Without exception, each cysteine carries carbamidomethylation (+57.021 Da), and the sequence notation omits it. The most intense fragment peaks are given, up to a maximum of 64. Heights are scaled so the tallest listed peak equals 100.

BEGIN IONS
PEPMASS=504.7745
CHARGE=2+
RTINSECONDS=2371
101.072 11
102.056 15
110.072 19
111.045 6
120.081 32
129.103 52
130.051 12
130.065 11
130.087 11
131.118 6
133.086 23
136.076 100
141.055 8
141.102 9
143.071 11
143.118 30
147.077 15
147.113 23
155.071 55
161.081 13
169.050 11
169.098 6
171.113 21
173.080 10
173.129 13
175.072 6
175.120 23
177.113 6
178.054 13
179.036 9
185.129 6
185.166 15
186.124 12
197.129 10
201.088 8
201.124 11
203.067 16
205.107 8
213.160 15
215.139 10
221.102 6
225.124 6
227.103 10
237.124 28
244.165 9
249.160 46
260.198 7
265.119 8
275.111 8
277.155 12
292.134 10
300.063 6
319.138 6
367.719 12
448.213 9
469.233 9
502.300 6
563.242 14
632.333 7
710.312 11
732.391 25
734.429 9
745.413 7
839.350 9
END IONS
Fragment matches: 102.06 (Imm-E) | 136.08 (Imm-Y) | 249.16 (a2) | 260.20 (y2) | 277.16 (b2) | 502.30 (y5) | 732.39 (y7)
Ranked matches:
#1 YLTENAGKL, probability 0.25
#2 TVTFANDLK, probability 0.05

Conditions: Protease used: trypsin. The instrument in this experiment was Q Exactive; ions were fragmented by HCD.